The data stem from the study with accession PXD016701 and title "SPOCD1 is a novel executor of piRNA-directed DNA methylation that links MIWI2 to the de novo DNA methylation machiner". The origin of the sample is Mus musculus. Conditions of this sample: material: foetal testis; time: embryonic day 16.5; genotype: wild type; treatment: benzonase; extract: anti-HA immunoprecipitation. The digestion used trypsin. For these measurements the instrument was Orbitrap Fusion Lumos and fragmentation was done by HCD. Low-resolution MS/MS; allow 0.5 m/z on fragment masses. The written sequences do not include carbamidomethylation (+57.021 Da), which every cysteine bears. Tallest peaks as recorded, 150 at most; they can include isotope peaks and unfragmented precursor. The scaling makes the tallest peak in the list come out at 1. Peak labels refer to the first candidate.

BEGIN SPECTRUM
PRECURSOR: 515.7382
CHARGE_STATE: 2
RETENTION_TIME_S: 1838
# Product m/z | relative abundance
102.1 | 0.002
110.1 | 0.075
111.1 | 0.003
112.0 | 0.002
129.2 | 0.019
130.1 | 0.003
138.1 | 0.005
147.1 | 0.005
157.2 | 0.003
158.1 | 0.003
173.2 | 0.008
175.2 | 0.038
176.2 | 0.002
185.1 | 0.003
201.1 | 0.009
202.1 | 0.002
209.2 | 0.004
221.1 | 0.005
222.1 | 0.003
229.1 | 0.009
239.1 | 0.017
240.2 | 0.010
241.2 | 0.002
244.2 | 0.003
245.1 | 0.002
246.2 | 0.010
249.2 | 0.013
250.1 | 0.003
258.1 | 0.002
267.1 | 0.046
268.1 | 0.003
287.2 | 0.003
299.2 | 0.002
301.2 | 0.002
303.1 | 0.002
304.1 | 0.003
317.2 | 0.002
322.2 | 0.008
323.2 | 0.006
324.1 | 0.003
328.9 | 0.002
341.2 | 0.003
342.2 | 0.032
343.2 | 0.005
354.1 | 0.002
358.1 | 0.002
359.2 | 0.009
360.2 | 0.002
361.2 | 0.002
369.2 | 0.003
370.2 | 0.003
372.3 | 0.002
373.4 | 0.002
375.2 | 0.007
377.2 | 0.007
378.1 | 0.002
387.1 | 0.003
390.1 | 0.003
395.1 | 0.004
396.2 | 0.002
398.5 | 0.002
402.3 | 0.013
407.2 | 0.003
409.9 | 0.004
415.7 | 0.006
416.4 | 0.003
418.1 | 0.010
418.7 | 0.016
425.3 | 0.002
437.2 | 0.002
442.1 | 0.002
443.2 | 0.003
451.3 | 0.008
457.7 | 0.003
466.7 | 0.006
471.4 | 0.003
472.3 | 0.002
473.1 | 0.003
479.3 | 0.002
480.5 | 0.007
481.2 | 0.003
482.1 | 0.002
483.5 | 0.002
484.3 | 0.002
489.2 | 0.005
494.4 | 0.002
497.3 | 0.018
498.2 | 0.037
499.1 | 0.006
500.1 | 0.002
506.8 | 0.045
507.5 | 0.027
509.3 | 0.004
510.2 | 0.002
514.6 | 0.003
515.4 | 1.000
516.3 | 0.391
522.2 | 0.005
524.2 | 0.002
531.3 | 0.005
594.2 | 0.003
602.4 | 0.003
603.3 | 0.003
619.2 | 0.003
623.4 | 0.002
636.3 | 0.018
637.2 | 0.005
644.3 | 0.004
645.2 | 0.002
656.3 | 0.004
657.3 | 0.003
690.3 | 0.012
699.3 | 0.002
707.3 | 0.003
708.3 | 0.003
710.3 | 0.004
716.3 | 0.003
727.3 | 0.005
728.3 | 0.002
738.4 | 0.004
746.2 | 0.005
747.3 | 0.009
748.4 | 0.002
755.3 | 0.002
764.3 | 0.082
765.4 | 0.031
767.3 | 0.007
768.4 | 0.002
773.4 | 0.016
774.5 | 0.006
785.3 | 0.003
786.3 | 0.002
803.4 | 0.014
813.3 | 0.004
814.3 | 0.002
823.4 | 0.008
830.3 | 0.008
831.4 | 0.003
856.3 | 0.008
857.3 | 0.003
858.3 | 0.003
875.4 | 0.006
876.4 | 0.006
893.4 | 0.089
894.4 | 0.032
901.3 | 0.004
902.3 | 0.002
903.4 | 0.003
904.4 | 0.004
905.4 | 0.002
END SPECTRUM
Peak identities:
- 175.2: y1 +R
- 304.1: y2 +E
- 375.2: y3 +A
- 636.3: y5 +NF
- 764.3: y6 +Q
- 893.4: y7 +E
- 267.1: b2 +HE
- 395.1: b3 +Q
- 656.3: b5 +NF
- 727.3: b6 +A
- 856.3: b7 +E
- 287.2: y2-NH3
- 358.1: y3-NH3
- 747.3: y6-NH3
- 875.4: y7-H2O
- 876.4: y7-NH3
- 249.2: b2-H2O
- 377.2: b3-H2O
- 710.3: b6-NH3
- 239.1: a2
- 506.8: prec-H2O(2+)
- 637.2: y5+i
- 728.3: b6+i
- 748.4: y6-NH3+i
- 765.4: y6+i
- 857.3: b7+i
- 894.4: y7+i
What it could be:
* HEQNFAER	secure, 99%
Mods: none | Theoretical neutral mass: 1029.4628 Da | Mass error: -0.9 ppm | Source protein: Cullin-7 (Cul7, Q8VE73) | Location: 999-1006 | Precursor neutral mass: 1029.462 Da